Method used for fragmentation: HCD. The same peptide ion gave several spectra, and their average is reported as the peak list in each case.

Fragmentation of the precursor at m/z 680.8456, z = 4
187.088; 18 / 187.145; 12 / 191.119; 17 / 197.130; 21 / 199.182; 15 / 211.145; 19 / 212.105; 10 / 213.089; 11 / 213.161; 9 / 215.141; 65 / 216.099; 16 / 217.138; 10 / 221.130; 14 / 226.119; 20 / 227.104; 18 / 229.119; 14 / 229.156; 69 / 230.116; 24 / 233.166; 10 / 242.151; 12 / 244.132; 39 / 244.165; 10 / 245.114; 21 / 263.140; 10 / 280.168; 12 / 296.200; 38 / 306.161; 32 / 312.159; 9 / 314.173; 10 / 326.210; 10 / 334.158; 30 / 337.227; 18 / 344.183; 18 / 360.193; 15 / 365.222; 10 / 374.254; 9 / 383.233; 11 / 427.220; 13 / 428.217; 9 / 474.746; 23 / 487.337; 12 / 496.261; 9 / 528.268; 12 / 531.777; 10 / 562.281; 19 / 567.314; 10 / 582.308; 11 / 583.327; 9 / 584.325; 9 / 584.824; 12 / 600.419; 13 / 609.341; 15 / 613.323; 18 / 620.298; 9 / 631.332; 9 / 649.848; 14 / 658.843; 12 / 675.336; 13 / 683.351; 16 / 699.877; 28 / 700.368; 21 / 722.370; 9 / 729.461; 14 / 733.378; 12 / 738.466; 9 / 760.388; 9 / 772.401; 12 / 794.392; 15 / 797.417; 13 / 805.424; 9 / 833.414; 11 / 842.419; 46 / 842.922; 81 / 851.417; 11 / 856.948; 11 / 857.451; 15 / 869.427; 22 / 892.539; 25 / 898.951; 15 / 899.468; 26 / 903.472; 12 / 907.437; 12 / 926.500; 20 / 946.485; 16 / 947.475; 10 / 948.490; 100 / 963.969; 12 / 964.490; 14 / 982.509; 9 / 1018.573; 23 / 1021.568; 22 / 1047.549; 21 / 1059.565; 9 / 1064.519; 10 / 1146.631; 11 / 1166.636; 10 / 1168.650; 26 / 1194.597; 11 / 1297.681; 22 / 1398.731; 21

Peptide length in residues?
22 residues in total.

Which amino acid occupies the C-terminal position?
R, arginine.

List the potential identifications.
FWPSLETFTNVTEFEYEILAKR - 99%

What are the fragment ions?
{"374.254": "y3", "487.337": "y4", "244.165": "y4^2", "600.419": "y5", "729.461": "y6", "892.539": "y7", "1021.568": "y8", "1168.650": "y9", "584.824": "y9^2", "1297.681": "y10", "1398.731": "y11", "699.877": "y11^2", "856.948": "y14^2", "334.158": "b2", "631.332": "b5", "760.388": "b6", "797.417": "y13-H2O^2", "613.323": "b5-H2O", "306.161": "a2", "700.368": "y11^2+i", "857.451": "y14^2+i"}

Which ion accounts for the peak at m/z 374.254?
The ion y3 accounts for m/z 374.254: the last 3 residues (AKR), charge 1+.

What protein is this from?
DNA gyrase subunit B (gyrB, P0AES6), residues 169 to 190.

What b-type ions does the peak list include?
b2, b5 and b6.